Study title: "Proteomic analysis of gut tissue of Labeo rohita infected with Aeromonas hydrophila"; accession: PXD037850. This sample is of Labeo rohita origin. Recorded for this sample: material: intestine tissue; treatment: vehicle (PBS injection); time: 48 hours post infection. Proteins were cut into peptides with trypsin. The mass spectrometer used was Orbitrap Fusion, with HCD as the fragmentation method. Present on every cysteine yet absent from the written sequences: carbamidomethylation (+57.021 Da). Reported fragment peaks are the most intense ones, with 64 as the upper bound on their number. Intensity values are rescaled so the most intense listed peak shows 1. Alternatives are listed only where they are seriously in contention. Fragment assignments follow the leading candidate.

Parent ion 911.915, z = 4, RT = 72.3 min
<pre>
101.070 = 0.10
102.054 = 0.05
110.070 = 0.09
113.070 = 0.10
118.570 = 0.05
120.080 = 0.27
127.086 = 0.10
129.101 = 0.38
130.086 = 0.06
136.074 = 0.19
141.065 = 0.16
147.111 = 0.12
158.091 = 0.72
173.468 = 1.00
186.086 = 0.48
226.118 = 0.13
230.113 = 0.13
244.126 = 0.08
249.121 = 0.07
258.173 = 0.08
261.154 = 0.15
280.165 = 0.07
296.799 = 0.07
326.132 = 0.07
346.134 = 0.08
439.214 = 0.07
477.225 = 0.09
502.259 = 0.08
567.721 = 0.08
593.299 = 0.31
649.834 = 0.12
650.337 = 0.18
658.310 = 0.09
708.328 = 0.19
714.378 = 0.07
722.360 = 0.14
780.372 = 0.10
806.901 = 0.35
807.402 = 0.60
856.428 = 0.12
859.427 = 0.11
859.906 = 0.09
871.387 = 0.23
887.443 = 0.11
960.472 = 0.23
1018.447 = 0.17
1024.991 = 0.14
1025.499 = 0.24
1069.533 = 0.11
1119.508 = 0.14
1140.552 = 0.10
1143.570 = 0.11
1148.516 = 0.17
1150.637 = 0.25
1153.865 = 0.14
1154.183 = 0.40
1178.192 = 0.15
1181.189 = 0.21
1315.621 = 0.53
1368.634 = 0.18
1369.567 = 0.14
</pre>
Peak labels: 101.070 imm Q, 102.054 imm E, 110.070 imm H, 120.080 imm F, 129.101 y(1)-H2O, 130.086 y(1)-NH3, 136.074 imm Y, 147.111 y(1), 158.091 a(2), 186.086 b(2), 244.126 y(2)-NH3, 261.154 y(2), 593.299 y(5), 658.310 y(11)²⁺, 708.328 y(6), 722.360 y(12)²⁺, 871.387 y(7), 960.472 y(16)²⁺, 1018.447 y(8), 1024.991 y(17)²⁺, 1025.499 y(17)²⁺+i, 1119.508 y(9), 1315.621 y(11)
What it could be:
- NAGDQSLHEGNDETQEFTLDKPVTFYDGQFNK: 90%
Chemical formula: C158H230N42O58; Theoretical neutral mass: 3643.6339 Da; Residues the ladder does not order: N1-A2, G3-Q15, F17-D20, P22-V23, G28-F30